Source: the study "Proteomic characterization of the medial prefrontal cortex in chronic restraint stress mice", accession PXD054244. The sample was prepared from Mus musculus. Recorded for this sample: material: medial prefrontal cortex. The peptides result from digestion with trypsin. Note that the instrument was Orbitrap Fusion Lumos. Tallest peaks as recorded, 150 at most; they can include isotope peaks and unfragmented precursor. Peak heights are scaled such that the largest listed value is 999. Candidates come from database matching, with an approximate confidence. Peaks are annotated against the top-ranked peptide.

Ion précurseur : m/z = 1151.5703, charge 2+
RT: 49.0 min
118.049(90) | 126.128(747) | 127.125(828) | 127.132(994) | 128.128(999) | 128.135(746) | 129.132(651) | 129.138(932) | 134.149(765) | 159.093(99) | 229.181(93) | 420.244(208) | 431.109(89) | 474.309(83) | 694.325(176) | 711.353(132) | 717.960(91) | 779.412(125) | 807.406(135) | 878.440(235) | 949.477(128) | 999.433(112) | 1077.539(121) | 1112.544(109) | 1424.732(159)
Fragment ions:
y6+	711.35
y8+	999.43
b1+	420.24
b3+	694.33
b4+	807.41
b5+	878.44
b6+	949.48
b7+	1077.54
a4+	779.41
reporter	126.13
reporter	127.13
reporter	127.13
reporter	128.13
reporter	128.14
reporter	129.13
reporter	129.14
reporter	134.15
Sequences that fit: {"[TMTpro]-DC[Carbamidomethyl]NLAAQLLQC[Carbamidomethyl]SQTYGR": "firm, 99%"}
Modified residues: a TMTpro tag on the N-terminus, carbamidomethylation on C2 and carbamidomethylation on C11
Elemental formula: C89[13C]7H157N27[15N]2O32S2
Theoretical neutral mass: 2301.1166 Da
Matched intensity: 91%
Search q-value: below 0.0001
Order not fixed by the main ion series: C2-N3, Q10-C11, S12-R17